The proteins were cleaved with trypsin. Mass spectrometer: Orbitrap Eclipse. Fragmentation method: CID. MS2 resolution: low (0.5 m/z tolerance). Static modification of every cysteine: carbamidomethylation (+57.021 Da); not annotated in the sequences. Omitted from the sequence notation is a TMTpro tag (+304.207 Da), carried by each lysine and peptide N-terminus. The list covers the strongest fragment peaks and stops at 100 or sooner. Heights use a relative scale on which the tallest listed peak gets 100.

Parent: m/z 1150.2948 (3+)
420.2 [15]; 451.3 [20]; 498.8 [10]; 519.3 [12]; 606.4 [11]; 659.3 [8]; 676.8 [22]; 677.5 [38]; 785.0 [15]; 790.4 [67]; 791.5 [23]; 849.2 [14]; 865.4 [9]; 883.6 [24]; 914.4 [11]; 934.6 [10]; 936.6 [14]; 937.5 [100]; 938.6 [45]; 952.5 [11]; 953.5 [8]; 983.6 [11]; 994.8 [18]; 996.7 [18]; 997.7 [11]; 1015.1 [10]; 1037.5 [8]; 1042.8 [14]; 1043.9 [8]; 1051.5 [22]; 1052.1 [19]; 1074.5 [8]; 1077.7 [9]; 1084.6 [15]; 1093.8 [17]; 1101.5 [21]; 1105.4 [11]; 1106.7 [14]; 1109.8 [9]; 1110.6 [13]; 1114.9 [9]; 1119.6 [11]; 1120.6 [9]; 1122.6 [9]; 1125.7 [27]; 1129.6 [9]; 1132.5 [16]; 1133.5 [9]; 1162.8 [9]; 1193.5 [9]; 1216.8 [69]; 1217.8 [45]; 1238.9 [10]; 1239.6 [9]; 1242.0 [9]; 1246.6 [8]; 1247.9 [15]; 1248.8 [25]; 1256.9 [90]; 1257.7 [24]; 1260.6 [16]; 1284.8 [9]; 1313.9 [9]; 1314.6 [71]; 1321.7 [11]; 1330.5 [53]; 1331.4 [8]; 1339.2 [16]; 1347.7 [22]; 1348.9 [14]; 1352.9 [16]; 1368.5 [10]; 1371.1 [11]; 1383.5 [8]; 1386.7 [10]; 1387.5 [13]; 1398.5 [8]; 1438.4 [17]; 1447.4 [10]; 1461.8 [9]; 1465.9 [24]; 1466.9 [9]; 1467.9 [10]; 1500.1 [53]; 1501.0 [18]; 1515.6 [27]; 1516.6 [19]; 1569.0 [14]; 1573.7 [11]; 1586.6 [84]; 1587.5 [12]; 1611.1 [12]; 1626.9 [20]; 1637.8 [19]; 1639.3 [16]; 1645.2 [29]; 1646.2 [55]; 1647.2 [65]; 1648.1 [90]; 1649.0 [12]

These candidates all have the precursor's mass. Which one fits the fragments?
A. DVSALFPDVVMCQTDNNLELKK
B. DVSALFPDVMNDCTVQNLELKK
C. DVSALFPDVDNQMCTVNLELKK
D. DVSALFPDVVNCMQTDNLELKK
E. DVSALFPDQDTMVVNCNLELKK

Answer: D
Count of matched b and y ions: 27 for A, 22 for B, 23 for C, 31 for D and 21 for E.

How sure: 0.99
Ions assigned:
mz,ion
420.2,b1
451.3,y1
498.8,y3(2+)
519.3,b2
606.4,b3
659.3,b4-18
677.5,b4
785.0,y8(2+)
790.4,b5
791.5,b5 isotope
849.2,y9(2+)
883.6,y2
937.5,b6
938.6,b6 isotope
994.8,y11(2+)
996.7,y3
997.7,y3 isotope
1051.5,y12(2+)
1125.7,y4
1162.8,b18(2+)
1238.9,y5
1248.8,b9
1256.9,y16(2+)
1330.5,y17(2+)
1347.7,b10
1348.9,b10 isotope
1352.9,y6
1386.7,y18(2+)
1461.8,b11
1465.9,y20(2+)
1467.9,y7
1500.1,b21(2+)
1515.6,y21(2+)
1569.0,y8